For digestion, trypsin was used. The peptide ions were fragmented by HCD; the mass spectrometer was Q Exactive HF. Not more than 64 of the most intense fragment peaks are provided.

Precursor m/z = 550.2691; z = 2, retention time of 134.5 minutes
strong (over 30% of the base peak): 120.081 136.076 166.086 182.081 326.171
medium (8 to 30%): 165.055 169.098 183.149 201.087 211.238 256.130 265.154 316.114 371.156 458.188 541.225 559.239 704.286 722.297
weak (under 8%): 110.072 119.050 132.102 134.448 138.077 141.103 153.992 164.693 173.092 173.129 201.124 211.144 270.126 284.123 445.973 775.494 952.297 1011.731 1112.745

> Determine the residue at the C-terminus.
Phenylalanine, i.e. F.

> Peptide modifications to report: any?
No modifications to list.

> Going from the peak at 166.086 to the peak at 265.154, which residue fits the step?
Gap 99.068: valine (V), residue mass 99.068.

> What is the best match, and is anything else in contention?
  SPASDTYIVF: 99%

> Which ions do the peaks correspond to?
imm(F) at 120.081 | imm(Y) at 136.076 | internal PA-CO at 141.103 | y1 at 166.086 | internal PA at 169.098 | b3 at 256.130 | y2 at 265.154 | internal PASD at 371.156 | b5 at 458.188 | b6-H2O at 541.225 | b6 at 559.239 | b7-H2O at 704.286 | b7 at 722.297

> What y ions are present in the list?
y1 and y2.

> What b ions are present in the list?
b3, b5, b6 and b7.